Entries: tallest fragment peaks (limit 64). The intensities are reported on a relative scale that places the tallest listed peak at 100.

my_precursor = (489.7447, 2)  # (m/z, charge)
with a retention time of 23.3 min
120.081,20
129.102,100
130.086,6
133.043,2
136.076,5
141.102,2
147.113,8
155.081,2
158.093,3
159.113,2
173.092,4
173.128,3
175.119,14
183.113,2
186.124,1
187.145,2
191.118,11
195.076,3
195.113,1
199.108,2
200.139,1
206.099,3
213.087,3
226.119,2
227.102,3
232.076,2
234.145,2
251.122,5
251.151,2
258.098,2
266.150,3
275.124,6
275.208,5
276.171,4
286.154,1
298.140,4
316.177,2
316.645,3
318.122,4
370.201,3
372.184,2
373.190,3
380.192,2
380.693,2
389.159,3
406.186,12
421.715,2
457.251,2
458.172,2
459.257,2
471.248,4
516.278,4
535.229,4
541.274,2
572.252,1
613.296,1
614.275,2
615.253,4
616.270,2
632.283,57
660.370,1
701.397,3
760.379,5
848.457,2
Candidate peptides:
- AFKPEAC(cam)R (firm)
Modifications: carbamidomethylation on C7 | Formula: C42H67N13O12S | Explained intensity: 40% | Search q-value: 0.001 | Protein: Ribosomal RNA large subunit methyltransferase E (rlmE, Q73L97) | Precursor neutral mass: 977.475 Da | Order not fixed by the main ion series: A1-F2, A6-C7
Ions assigned:
120.081,20 <Imm-F>
129.102,100 <unassigned>
130.086,6 <unassigned>
133.043,2 <Imm-C(cam)>
136.076,5 <unassigned>
141.102,2 <unassigned>
147.113,8 <unassigned>
155.081,2 <unassigned>
158.093,3 <y1-NH3>
159.113,2 <unassigned>
173.092,4 <unassigned>
173.128,3 <unassigned>
175.119,14 <y1>
183.113,2 <unassigned>
186.124,1 <unassigned>
187.145,2 <unassigned>
191.118,11 <a2>
195.076,3 <unassigned>
195.113,1 <unassigned>
199.108,2 <unassigned>
200.139,1 <unassigned>
206.099,3 <unassigned>
213.087,3 <unassigned>
226.119,2 <unassigned>
227.102,3 <unassigned>
232.076,2 <unassigned>
234.145,2 <unassigned>
251.122,5 <unassigned>
251.151,2 <unassigned>
258.098,2 <unassigned>
266.150,3 <unassigned>
275.124,6 <unassigned>
275.208,5 <unassigned>
276.171,4 <unassigned>
286.154,1 <unassigned>
298.140,4 <internal-PEA>
316.177,2 <unassigned>
316.645,3 <y5^2>
318.122,4 <y2-NH3>
370.201,3 <unassigned>
372.184,2 <unassigned>
373.190,3 <unassigned>
380.192,2 <unassigned>
380.693,2 <y6^2>
389.159,3 <y3-NH3>
406.186,12 <y3>
421.715,2 <unassigned>
457.251,2 <unassigned>
458.172,2 <internal-PEAC(cam)>
459.257,2 <unassigned>
471.248,4 <unassigned>
516.278,4 <unassigned>
535.229,4 <y4>
541.274,2 <unassigned>
572.252,1 <unassigned>
613.296,1 <unassigned>
614.275,2 <y5-H2O>
615.253,4 <y5-NH3>
616.270,2 <unassigned>
632.283,57 <y5>
660.370,1 <unassigned>
701.397,3 <unassigned>
760.379,5 <y6>
848.457,2 <unassigned>

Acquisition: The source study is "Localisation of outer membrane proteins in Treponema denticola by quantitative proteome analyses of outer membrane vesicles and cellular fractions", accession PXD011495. The biological source of the sample is Treponema denticola ATCC 35405. Sample conditions: strain: ATCC 35405. The protease used was trypsin. The peptides were measured on Q Exactive.